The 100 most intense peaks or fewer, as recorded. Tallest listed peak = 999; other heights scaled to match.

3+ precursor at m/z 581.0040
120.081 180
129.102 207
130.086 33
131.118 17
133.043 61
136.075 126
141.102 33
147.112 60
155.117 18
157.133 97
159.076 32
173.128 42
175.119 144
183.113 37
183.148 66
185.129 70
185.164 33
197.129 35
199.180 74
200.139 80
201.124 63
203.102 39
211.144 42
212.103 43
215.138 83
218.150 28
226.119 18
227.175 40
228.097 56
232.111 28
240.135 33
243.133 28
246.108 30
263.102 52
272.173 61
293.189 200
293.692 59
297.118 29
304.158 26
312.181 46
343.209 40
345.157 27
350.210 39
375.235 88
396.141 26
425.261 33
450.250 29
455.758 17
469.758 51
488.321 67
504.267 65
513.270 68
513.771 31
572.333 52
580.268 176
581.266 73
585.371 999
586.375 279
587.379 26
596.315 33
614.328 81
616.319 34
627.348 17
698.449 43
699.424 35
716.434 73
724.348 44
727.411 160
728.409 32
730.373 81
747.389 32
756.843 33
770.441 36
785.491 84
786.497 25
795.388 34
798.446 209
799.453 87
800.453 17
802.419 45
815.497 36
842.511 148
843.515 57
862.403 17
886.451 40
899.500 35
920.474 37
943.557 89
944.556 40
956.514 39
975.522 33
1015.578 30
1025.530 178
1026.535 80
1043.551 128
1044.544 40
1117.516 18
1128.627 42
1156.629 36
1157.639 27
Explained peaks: 157.133 int LA-CO | 159.076 int TG | 173.128 int SL-CO | 175.119 y1 | 183.113 int SL-H2O | 183.148 int LP-CO | 185.129 int LA | 197.129 int IT-H2O | 201.124 int SL | 211.144 int LP | 215.138 int IT | 228.097 int TGS-H2O | 246.108 int TGS | 293.189 y5++ | 293.692 y5++ 13C | 375.235 y3 | 450.250 b8++ | 469.758 b9-H2O++ | 488.321 y4 | 513.270 b10-H2O++ | 513.771 b10-H2O++ 13C | 585.371 y5 | 586.375 y5 13C | 587.379 y5 13C2 | 596.315 b5-H2O | 614.328 b5 | 627.348 b12++ | 698.449 y6 | 727.411 b6 | 728.409 b6 13C | 785.491 y7 | 786.497 y7 13C | 798.446 b7 | 799.453 b7 13C | 800.453 b7 13C2 | 842.511 y8 | 843.515 y8 13C | 899.500 b8 | 943.557 y9 | 944.556 y9 13C | 956.514 b9 | 1025.530 b10-H2O | 1026.535 b10-H2O 13C | 1043.551 b10 | 1156.629 b11 | 1157.639 b11 13C
ID: LRQESLATGSLPITVR (99%)
Modified residues: none; Calculated monoisotopic mass: 1739.9894 Da; Mass error: +0.5 ppm; Bond coverage: 10 of 15; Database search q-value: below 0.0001; Source protein: DNA replication licensing factor MCM2 (A0A7M7LQN2)

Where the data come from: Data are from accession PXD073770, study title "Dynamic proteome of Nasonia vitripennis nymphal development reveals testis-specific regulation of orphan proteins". Sample organism: Nasonia vitripennis. Proteins were cut into peptides with trypsin. The mass spectrometer was Q Exactive HF.